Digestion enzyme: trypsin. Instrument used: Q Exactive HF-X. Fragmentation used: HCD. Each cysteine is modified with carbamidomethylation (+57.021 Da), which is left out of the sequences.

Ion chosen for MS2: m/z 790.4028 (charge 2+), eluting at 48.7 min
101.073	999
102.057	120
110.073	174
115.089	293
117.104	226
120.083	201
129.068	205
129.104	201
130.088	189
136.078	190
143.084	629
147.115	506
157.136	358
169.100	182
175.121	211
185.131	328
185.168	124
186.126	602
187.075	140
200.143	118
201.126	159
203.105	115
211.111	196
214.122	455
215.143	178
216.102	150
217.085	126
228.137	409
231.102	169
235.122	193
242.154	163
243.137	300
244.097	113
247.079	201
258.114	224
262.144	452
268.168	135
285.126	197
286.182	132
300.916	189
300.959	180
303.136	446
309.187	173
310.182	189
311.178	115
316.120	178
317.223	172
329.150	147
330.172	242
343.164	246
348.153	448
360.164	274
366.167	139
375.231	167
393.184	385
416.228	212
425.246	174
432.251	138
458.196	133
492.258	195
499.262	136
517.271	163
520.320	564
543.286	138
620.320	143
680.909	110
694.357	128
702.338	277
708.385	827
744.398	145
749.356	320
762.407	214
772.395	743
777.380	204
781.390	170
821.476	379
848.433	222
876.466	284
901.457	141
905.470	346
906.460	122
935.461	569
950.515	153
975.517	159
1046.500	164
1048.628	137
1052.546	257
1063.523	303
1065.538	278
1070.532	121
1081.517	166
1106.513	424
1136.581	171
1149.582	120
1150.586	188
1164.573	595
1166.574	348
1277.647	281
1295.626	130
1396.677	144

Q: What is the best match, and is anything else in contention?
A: {"SSQLTQSVEQVMDK": "high"}

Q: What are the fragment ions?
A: imm Q 101.07; imm E 102.06; y1-H2O 129.10; y1-NH3 130.09; y1 147.12; y2 262.14; b3-H2O 285.13; b3 303.14; y3 393.18; b4 416.23; y4 492.26; b5-H2O 499.26; b5 517.27; y5 620.32; y12-H2O²⁺ 694.36; y6 749.36; prec-H2O²⁺ 781.39; y7 848.43; y8 935.46; y9-NH3 1046.50; y9 1063.52; b10-H2O 1070.53; y10 1164.57; y11 1277.65

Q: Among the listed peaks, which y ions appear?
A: y1, y2, y3, y4, y5, y6, y7, y8, y9, y10 and y11.